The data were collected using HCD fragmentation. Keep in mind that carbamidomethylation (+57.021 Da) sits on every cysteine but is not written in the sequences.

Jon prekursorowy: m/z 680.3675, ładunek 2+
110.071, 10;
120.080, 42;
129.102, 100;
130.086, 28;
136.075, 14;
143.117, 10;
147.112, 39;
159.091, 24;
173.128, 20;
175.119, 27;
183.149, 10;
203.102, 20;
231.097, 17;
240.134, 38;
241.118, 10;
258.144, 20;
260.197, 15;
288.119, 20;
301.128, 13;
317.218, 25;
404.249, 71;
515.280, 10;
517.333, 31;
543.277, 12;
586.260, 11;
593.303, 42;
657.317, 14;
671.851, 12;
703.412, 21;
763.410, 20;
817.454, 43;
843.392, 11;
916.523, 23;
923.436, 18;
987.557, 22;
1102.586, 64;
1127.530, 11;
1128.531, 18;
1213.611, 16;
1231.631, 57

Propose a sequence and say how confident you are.
1. KEDAVNWLSGLK - secure

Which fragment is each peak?
129.102 y1-H2O | 404.249 y4 | 1102.586 y10 | 1231.631 y11 | 817.454 y7 | 147.112 y1 | 240.134 b2-H2O | 517.333 y5 | 130.086 y1-NH3 | 317.218 y3 | 159.091 imm W | 916.523 y8 | 987.557 y9 | 703.412 y6 | 258.144 b2 | 1213.611 b11 | 260.197 y2 | 657.317 b6 | 301.128 internal-NW | 543.277 b5 | 671.851 parent-NH3²⁺ | 843.392 b7 | 241.118 b2-NH3 | 515.280 a5

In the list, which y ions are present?
y1, y2, y3, y4, y5, y6, y7, y8, y9, y10 and y11.